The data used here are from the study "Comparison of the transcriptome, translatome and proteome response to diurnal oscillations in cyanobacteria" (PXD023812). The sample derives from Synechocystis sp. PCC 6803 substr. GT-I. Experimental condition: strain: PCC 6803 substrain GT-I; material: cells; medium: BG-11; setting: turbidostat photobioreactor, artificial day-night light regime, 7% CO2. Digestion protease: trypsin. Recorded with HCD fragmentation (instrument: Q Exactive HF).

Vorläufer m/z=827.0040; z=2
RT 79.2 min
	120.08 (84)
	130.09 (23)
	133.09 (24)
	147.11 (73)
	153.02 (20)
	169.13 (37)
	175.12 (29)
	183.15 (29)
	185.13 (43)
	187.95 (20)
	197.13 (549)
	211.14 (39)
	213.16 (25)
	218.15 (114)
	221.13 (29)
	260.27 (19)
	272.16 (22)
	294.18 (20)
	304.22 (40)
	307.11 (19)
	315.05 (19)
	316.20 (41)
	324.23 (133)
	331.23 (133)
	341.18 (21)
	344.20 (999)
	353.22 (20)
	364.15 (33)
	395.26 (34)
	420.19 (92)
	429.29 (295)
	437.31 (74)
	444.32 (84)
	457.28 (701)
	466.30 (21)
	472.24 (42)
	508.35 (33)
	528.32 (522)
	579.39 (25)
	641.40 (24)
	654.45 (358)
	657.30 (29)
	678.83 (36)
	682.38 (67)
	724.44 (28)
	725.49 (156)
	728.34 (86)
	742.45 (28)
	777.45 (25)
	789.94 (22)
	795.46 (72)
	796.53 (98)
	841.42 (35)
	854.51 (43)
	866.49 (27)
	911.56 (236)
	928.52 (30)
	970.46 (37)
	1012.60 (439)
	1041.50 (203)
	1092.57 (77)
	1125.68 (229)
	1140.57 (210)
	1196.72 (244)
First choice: (+26.02)-LGFIALTDAAPLIIAK [90%]
Mods: an acetaldehyde adduct on the N-terminus; Calculated monoisotopic mass: 1651.9913 Da; Precursor error: +1.3 ppm; Matched intensity: 80%; Backbone bonds with an ion: 13 of 15; Protein's organism: Synechocystis sp.; Stretches of unproven order: L1-G2, P11-L12
Explained peaks: imm. F at 120.08, y1-17 at 130.09, y1 at 147.11, a2 at 169.13, internal PL-28 at 183.15, internal IA at 185.13, b2 at 197.13, internal PL at 211.14, y2 at 218.15, a3 at 316.20, internal PLI at 324.23, y3 at 331.23, b3 at 344.20, internal AAPL at 353.22, internal APLI at 395.26, a4 at 429.29, internal PLII at 437.31, y4 at 444.32, b4 at 457.28, internal PLIIA at 508.35, b5 at 528.32, b6 at 641.40, y6 at 654.45, b7-18 at 724.44, y7 at 725.49, b7 at 742.45, y8 at 796.53, y9 at 911.56, b9 at 928.52, y10 at 1012.60, y11 at 1125.68, y12 at 1196.72